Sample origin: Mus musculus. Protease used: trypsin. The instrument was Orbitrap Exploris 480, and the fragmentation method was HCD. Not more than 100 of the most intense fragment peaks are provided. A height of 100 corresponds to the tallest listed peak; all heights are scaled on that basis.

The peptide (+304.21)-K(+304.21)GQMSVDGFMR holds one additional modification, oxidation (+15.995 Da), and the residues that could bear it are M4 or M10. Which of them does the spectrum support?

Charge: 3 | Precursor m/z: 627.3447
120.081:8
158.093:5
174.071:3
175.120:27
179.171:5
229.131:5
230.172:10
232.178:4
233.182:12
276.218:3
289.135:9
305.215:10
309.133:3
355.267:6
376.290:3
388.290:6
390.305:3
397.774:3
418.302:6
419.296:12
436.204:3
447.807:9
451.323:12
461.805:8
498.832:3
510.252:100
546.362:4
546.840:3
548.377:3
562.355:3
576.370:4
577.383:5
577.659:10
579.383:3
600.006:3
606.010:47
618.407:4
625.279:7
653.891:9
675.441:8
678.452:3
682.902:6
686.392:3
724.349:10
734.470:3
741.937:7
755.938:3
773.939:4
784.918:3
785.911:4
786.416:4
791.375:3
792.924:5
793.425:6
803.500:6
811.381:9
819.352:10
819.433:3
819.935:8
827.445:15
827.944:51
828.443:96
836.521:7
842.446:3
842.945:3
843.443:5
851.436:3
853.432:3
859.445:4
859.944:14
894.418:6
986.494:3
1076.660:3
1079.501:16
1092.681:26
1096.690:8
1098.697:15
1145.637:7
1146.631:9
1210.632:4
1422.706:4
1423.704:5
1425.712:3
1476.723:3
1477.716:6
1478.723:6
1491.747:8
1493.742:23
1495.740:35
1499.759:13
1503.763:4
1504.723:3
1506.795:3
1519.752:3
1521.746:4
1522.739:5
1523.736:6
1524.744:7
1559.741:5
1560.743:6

So it is M4: (+304.21)-K(+304.21)GQM(+15.99)SVDGFMR. The site that agrees with y4 at 510.252, y6 at 724.349 and y7 at 811.381 is M4 and not M10.

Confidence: almost certain, 99%
Annotated peaks: immonium F 120.081; y1-NH3 158.093; y1 175.120; y2-NH3 289.135; cleaved tag 305.215; b2 2+ 397.774; y3-NH3 436.204; b3 2+ 461.805; y4 510.252; precursor-CH4SO 3+ 606.010; y5 625.279; y6 724.349; y7 811.381; y8-CH4SO 894.418; y10-CH4SO 1079.501